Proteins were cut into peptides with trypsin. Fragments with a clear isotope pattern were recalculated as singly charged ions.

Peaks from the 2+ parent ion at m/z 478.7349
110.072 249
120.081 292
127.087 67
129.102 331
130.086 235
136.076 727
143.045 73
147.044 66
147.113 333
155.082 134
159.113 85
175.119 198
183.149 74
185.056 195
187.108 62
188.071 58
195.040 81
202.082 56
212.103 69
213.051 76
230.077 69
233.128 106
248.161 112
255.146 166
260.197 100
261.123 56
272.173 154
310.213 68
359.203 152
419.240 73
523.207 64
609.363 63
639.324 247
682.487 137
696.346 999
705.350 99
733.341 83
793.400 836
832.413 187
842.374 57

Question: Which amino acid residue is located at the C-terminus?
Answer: R, that is, arginine.

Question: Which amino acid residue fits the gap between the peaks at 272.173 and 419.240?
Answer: Peak-to-peak difference 147.067; matches phenylalanine (F), residue mass 147.068.

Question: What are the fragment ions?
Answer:
| m/z | ion |
|---|---|
| 120.08 | F immonium |
| 127.09 | int(PG-CO) |
| 136.08 | Y immonium |
| 155.08 | int(PG) |
| 175.12 | y(1) |
| 212.10 | int(PGG) |
| 233.13 | a(2) |
| 255.15 | y(2)-NH3 |
| 261.12 | b(2) |
| 272.17 | y(2) |
| 419.24 | y(3) |
| 639.32 | y(5) |
| 696.35 | y(6) |
| 793.40 | y(7) |

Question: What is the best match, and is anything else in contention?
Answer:
1. YPGGYFPR, 99%

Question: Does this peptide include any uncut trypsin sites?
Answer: No missed cleavages.

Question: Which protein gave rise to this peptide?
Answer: Membrane-bound transcription factor site-1 protease (LOC118262343, A0A9R0CU62, Spodoptera frugiperda), residues 621 to 628 (shared; other genes: 2).